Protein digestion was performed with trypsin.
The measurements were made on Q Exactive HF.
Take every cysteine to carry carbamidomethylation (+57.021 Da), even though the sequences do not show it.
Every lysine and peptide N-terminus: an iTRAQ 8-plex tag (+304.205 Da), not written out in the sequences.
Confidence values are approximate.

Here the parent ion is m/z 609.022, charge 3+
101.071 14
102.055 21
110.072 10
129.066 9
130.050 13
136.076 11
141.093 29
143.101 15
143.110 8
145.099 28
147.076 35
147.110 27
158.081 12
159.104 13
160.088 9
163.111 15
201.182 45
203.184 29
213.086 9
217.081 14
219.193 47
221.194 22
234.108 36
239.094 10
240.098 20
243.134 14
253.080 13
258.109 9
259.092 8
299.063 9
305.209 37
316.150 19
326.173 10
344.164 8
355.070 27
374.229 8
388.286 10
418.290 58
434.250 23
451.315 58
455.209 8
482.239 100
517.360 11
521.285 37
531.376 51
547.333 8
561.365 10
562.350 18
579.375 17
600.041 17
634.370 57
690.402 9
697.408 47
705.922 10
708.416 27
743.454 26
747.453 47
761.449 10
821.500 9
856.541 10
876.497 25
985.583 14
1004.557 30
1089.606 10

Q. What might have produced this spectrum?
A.
- TDLLEQIEQK, 99%

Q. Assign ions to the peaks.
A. 451.315 is y1; 634.370 is b3; 747.453 is b4; 521.285 is b2; 1004.557 is b6; 708.416 is y3; 876.497 is b5; 102.055 is E immonium; 562.350 is y2-NH3; 579.375 is y2; 101.071 is Q immonium; 561.365 is y2-H2O; 821.500 is y4; 690.402 is y3-H2O

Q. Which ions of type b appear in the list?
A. b2, b3, b4, b5 and b6.